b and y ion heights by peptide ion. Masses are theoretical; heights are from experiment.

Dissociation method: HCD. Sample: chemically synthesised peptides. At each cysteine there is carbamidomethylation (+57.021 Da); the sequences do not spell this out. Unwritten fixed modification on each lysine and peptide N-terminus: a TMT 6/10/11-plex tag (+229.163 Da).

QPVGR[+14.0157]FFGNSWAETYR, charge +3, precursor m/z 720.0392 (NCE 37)
358.229   100 = b1
900.944   67 = y15++
175.119   61 = y1
120.081   45 = Imm-F
860.444   33 = b13++
439.230   32 = y3
667.364   26 = b10++
795.923   22 = b12++
639.310   21 = y5
760.404   20 = b11++
1083.485   19 = y9
554.350   18 = b3
992.499   18 = b15++
825.389   15 = y6
1230.554   14 = y10
912.421   13 = y7
623.848   12 = b9++
1377.622   12 = y11
391.248   11 = b5++
910.968   11 = b14++
338.182   10 = y2
568.273   10 = y4
611.371   10 = b4
1026.464   7 = y8
455.282   3 = b2
464.782   3 = b6++
802.884   3 = y13++
852.418   3 = y14++
538.316   2 = b7++
566.827   2 = b8++

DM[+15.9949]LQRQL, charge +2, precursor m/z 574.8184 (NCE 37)
345.197   100 = b1
445.242   32 = b5++
492.233   26 = b2
605.317   24 = b3
733.375   23 = b4
657.404   20 = y5
544.320   16 = y4
804.440   15 = y6
509.271   13 = b6++
260.160   12 = y2
416.262   12 = y3
132.102   8 = y1

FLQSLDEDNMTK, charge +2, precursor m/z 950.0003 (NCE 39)
377.239   100 = b1
490.323   55 = b2
376.276   47 = y1
618.381   43 = b3
722.407   41 = y4
477.323   37 = y2
933.524   28 = b6
705.413   26 = b4
1177.594   19 = b8
966.476   17 = y6
608.364   15 = y3
1081.503   12 = y7
1281.619   12 = y9
837.434   10 = y5
1291.637   9 = b9
818.497   8 = b5
1194.587   7 = y8
1062.567   6 = b7
1409.678   5 = y10
1522.762   4 = y11
1422.677   3 = b10
1523.725   3 = b11

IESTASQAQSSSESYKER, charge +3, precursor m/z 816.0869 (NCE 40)
731.414   100 = b5
660.377   85 = b4
175.119   64 = y1
818.446   62 = b6
1301.653   62 = y9
472.297   59 = b2
343.254   55 = b1
946.504   45 = b7
559.329   40 = b3
1214.621   39 = y8
1127.589   37 = y7
911.515   33 = y5
1017.541   33 = b8
456.261   27 = y5++
1500.749   24 = y11
1429.712   22 = y10
1136.571   19 = b17++
1040.557   18 = y6
750.878   13 = y11++
304.162   12 = y2
651.330   12 = y9++
987.982   12 = y16++
824.483   11 = y4
1052.503   10 = y17++
715.360   9 = y10++
858.424   9 = y13++
1715.840   9 = y13
607.814   8 = y8++
893.942   7 = y14++
564.298   6 = y7++
814.908   5 = y12++
944.466   5 = y15++
412.745   4 = y4++
520.782   4 = y6++
1232.632   4 = b10
1535.739   4 = b13
1628.808   4 = y12
1786.877   4 = y14
331.213   3 = y3++
1072.050   2 = b16++
1887.925   2 = y15
1974.957   2 = y16

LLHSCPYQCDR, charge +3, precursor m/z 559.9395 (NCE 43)
456.338   100 = b2
175.119   59 = y1
343.254   59 = b1
838.351   32 = y6
297.202   31 = b3++
340.718   18 = b4++
741.298   16 = y5
578.235   13 = y4
593.397   10 = b3
450.177   8 = y3
420.734   5 = b5++
680.429   5 = b4
290.146   4 = y2
543.211   3 = y8++
1085.414   3 = y8
419.679   2 = y6++
469.260   2 = b6++
550.792   2 = b7++
998.382   2 = y7

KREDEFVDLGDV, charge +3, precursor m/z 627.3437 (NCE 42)
739.406   100 = b8++
494.303   76 = b4++
558.824   49 = b5++
632.359   37 = b6++
118.086   36 = y1
233.113   26 = y2
681.893   18 = b7++
372.268   6 = b2++
436.790   6 = b3++
824.459   4 = b10++
881.972   4 = b11++
294.218   3 = b1++
587.428   3 = b1
795.948   3 = b9++
290.135   2 = y3
987.599   1 = b4

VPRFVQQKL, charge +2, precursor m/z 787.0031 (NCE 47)
329.239   100 = b1
489.360   15 = y2
582.393   10 = b3
617.418   10 = y3
745.477   9 = y4
956.588   9 = b6
1244.768   8 = y8
991.614   6 = y6

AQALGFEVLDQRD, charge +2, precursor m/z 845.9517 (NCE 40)
418.204   100 = y3
429.266   42 = b2
301.207   33 = b1
500.303   30 = b3
670.409   19 = b5
613.387   15 = b4
946.520   14 = b7
817.477   9 = b6
290.146   6 = y2
745.384   5 = y6
1045.588   5 = b8
533.231   3 = y4
1078.516   3 = y9
1273.699   3 = b10
646.315   2 = y5
1191.600   2 = y10
1262.638   2 = y11
874.427   1 = y7

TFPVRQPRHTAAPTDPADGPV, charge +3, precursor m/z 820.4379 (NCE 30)
953.018   100 = b15++
555.277   36 = y6
215.139   22 = y2
1094.577   14 = b18++
1123.087   14 = b19++
272.160   8 = y3
1037.063   8 = b17++
796.455   6 = b12++
387.187   2 = y4
415.758   2 = b5++
479.787   1 = b6++
606.364   1 = b8++
760.936   1 = b11++
895.505   1 = b14++

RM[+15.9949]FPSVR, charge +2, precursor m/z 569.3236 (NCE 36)
175.119   100 = y1
386.271   21 = b1
605.341   17 = y5
458.272   15 = y4
963.528   8 = b6
274.187   6 = y2
752.376   5 = y6
864.460   4 = b5
482.268   3 = b6++
432.734   2 = b5++
533.307   2 = b2
680.375   2 = b3
361.219   1 = y3

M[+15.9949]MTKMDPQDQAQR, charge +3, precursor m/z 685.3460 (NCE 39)
842.411   100 = y7
502.273   44 = y4
606.813   28 = b6++
175.119   22 = y1
723.372   11 = y10++
617.300   4 = y5
776.882   4 = b9++
374.215   3 = y3
303.178   2 = y2
483.779   2 = b4++
549.300   2 = b5++
773.896   2 = y11++
957.438   2 = y8
421.709   1 = y7++
719.369   1 = b8++
839.416   1 = y12++
1088.479   1 = y9

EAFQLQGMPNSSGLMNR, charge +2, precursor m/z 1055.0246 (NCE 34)
705.377   100 = b4
975.468   97 = y9
359.213   68 = b1
430.250   64 = b2
1163.530   57 = y11
577.318   53 = b3
1134.582   53 = b8
1003.541   50 = b7
818.461   49 = b5
1291.588   45 = y12
946.520   43 = b6
1404.672   26 = y13
175.119   25 = y1
1532.731   22 = y14
590.308   16 = y5
289.162   11 = y2

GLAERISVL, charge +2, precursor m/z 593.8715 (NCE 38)
378.732   100 = b5++
600.355   75 = b4
471.313   74 = b3
478.790   61 = b7++
528.324   49 = b8++
587.388   49 = y5
400.276   44 = b2
287.192   31 = b1
787.467   26 = y7
231.170   25 = y2
900.551   19 = y8
132.102   14 = y1
435.274   12 = b6++
716.430   7 = y6
318.202   4 = y3
756.457   2 = b5
869.541   2 = b6
956.573   2 = b7

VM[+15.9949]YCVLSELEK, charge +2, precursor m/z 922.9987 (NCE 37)
376.276   100 = y1
329.239   94 = b1
834.477   94 = y5
947.561   88 = y6
618.402   50 = y3
505.318   44 = y2
747.445   26 = y4
1046.630   26 = y7
1206.660   24 = y8
1369.724   24 = y9
476.274   21 = b2
799.368   18 = b4
898.436   15 = b5
1011.521   9 = b6
639.337   6 = b3
1227.595   6 = b8
1469.722   6 = b10
1098.552   3 = b7
1340.679   3 = b9
1516.759   3 = y10